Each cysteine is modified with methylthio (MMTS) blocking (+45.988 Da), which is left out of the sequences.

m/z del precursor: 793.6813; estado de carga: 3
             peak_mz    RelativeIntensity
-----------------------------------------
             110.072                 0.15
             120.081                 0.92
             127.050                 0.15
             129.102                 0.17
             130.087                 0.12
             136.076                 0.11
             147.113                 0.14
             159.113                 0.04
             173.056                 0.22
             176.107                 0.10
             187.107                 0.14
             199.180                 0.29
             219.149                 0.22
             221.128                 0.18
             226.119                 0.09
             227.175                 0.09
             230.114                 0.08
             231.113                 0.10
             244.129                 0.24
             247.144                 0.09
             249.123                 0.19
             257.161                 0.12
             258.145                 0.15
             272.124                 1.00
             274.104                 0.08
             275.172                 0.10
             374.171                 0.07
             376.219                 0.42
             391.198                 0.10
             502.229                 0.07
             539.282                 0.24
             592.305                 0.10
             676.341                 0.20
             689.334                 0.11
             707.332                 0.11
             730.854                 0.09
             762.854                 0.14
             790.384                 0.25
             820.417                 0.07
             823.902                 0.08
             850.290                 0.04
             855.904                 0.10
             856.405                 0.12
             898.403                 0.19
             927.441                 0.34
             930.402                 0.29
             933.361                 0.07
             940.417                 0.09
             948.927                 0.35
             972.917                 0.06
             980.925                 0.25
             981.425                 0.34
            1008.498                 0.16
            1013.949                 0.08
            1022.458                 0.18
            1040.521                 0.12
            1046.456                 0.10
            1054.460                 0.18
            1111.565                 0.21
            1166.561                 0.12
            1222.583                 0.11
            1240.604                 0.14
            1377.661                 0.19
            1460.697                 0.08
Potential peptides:
* GDVFTCSVM[Oxidation]HEALHNHYTQK (0.99)
PTMs: oxidation on M9 | Elemental formula: C101H151N29O32S3 | Calculated mass: 2378.0242 Da | Mass error: -0.9 ppm | Intensity explained: 81% | Backbone bonds with an ion: 17 of 19 | Measured neutral mass: 2378.022 Da | Residues whose order the peaks leave open: G1-D2, S7-V8
Peak identities: H immonium 110.072 | F immonium 120.081 | y1-H2O 129.102 | y1-NH3 130.087 | Y immonium 136.076 | y1 147.113 | internal SV-CO 159.113 | b2 173.056 | internal SV 187.107 | internal VF-CO 219.149 | internal FT-CO 221.128 | internal TQ 230.114 | internal FT-H2O 231.113 | a3 244.129 | internal VF 247.144 | internal FT 249.123 | y2-H2O 257.161 | y2-NH3 258.145 | b3 272.124 | y2 275.172 | y3 376.219 | b5-H2O 502.229 | y4 539.282 | y5 676.341 | y11(2+) 689.334 | y12-CH4SO(2+) 730.854 | y12(2+) 762.854 | y6 790.384 | y14-CH4SO(2+) 823.902 | y14(2+) 855.904 | y14(2+) 13C 856.405 | y15-CH4SO(2+) 898.403 | y7 927.441 | y15(2+) 930.402 | y16-CH4SO(2+) 948.927 | y16(2+) 980.925 | y16(2+) 13C 981.425 | y17-CH4SO(2+) 1022.458 | y8 1040.521 | y17(2+) 1054.460 | y9 1111.565 | y10 1240.604 | y11 1377.661 | y12-CH4SO 1460.697

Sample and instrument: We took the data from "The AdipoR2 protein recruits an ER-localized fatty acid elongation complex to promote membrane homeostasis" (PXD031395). The study's record names Caenorhabditis elegans and Homo sapiens. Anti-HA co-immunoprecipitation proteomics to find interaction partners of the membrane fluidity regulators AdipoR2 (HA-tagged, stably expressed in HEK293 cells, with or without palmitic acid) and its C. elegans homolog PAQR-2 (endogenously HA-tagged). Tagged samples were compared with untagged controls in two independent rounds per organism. Recorded for this sample: strain: HEK293; material: cells; genotype: HA::AdipoR2 stable expression; extract: anti-HA immunoprecipitate; method: Q Exactive HF, HCD. Enzymatic digestion was performed using trypsin. Which fragmentation method? HCD.